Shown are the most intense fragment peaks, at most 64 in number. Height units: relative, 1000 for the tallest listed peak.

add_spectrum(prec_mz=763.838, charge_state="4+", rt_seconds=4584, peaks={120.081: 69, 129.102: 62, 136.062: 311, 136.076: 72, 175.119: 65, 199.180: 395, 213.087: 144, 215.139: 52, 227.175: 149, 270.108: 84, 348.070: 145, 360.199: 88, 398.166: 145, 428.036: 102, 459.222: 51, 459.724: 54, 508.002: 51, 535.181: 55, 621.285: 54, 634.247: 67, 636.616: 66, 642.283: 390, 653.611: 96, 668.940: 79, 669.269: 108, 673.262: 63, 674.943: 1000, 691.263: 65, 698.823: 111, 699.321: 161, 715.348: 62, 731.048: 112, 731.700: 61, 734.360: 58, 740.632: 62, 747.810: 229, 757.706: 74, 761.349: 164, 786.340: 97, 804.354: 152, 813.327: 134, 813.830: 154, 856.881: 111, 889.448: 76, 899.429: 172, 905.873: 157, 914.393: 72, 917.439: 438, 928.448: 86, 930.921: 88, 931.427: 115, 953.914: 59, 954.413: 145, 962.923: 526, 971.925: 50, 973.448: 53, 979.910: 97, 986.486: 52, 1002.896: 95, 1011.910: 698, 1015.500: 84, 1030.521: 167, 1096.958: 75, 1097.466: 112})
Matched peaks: 175.119: y1+ +R, 360.199: y4+ +GAG, 734.360: y7+ +M[Oxidation]NL, 928.448: y9+ +GH, 747.810: y14++, 813.327: y15++ +M, 905.873: y17++ +GQ, 1011.910: y19++ +PD, 674.943: y19+++, 1096.958: y21++ +GL, 227.175: b2+ +LI, 761.349: b8+, 917.439: b10+ +VG, 1030.521: b11+ +L, 698.823: y14-H3PO4++, 856.881: y17-H3PO4++, 914.393: y18-H3PO4++, 962.923: y19-H3PO4++, 979.910: y19-CH4SO++, 1002.896: y19-H2O++, 899.429: b10-H2O+, 199.180: a2+, 889.448: a10+, 213.087: internal PD, 270.108: internal PDG, 398.166: internal PDGQ, 699.321: y14-H3PO4++ iso1, 813.830: y15++ iso1, 1097.466: y21++ iso1
Match: LISGSGMDVGLPDGQMGNS[Phospho]EVGHM[Oxidation]NLGAGR (90%)
Modifications: phosphorylation on S19 and oxidation on M24
Formula: C120H199N38O47PS3
Monoisotopic mass: 3051.3250 Da
Cleavages seen: 12 of 29
Residues whose order the peaks leave open: S3-D8, P12-D13, G14-Q15, G17-V21, G22-H23, M24-L26, G27-G29

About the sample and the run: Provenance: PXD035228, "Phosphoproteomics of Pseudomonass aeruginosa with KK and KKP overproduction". Source organism: Pseudomonas aeruginosa PAO1. LB cultures with L-arabinose induction; urea lysis, trypsin digestion, reduction/alkylation, phosphopeptide enrichment; nano-LC (EASY-nLC 1000, 15 cm C18) with data-dependent MS/MS on Q Exactive Plus/HF; MaxQuant search. The sample: strain: PAO1; genotype: overexpression of pfkA-pfkB-pfpC (KKP) from pHERD20T; treatment: L-arabinose induction; medium: LB with ampicillin. Protease used: trypsin. The instrument in this experiment was Q Exactive HF; ions were fragmented by HCD.